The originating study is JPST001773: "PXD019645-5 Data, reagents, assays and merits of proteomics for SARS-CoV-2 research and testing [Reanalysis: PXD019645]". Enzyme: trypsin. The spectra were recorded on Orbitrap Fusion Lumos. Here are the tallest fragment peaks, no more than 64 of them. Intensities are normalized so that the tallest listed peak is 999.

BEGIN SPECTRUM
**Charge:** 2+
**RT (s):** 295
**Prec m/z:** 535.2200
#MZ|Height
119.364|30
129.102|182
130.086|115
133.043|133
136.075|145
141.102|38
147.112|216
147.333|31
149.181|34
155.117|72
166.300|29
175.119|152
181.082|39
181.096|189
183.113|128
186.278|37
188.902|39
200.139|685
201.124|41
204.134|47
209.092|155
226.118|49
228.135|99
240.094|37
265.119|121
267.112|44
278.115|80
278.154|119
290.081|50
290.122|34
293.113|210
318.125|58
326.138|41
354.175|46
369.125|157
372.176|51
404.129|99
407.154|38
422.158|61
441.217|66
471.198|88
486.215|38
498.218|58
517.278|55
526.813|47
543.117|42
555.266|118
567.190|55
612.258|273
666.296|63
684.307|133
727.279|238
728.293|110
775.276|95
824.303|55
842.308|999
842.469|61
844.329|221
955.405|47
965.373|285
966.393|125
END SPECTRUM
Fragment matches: {"133.043": "immonium C(cam)", "136.075": "immonium Y", "175.119": "y1", "200.139": "a2", "228.135": "b2", "318.125": "y2-NH3", "326.138": "b3-NH3", "498.218": "y3", "612.258": "y4", "727.279": "y5", "824.303": "y6-H2O", "842.308": "y6", "955.405": "y7"}
Candidate: NLDDNYC[Carbamidomethyl]R
Reliability: 99%
Modifications: carbamidomethylation on C7
Calculated mass: 1068.4295 Da
Bonds covered: 6 of 7